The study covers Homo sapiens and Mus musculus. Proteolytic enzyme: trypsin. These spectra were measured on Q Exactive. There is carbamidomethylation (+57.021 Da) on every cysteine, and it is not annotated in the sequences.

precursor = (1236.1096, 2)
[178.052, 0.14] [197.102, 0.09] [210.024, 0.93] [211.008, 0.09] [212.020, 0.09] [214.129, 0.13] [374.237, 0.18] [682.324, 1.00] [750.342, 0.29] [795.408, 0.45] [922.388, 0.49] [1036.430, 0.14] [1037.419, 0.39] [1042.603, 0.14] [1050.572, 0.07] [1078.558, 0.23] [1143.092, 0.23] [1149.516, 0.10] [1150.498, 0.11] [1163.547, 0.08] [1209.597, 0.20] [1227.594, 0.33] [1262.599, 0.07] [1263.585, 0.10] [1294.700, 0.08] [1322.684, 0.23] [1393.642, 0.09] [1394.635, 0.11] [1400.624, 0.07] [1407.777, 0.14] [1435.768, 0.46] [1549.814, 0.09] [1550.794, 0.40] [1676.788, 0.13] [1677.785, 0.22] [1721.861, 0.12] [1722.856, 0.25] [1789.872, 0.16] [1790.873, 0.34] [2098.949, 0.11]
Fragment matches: {"374.237": "y3+ +NLK", "750.342": "y6+ +CSE", "922.388": "y8+ +GD", "1036.430": "y9+ +N", "1149.516": "y10+ +L", "1262.599": "y11+ +L", "1393.642": "y12+ +M", "1676.788": "y15+ +PSV", "1789.872": "y16+ +L", "214.129": "b2+ +GR", "682.324": "b7+", "795.408": "b8+ +L", "1078.558": "b11+ +PSV", "1209.597": "b12+ +M", "1322.684": "b13+ +L", "1435.768": "b14+ +L", "1549.814": "b15+ +N", "1721.861": "b17+ +GD", "197.102": "b2-NH3+", "1050.572": "a11+", "1407.777": "a14+", "1227.594": "precursor-NH3++", "1394.635": "y12+ isotope", "1677.785": "y15+ isotope", "1790.873": "y16+ isotope"}
Best candidate: GRPNAADLPSVMLLNGDCSENLK (prob. 0.90)
Theoretical neutral mass: 2470.1944 Da | Precursor error: +4.1 ppm | Backbone bonds with an ion: 10 of 22 | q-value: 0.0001 | Protein's organism: Mus musculus | Measured neutral mass: 2470.205 Da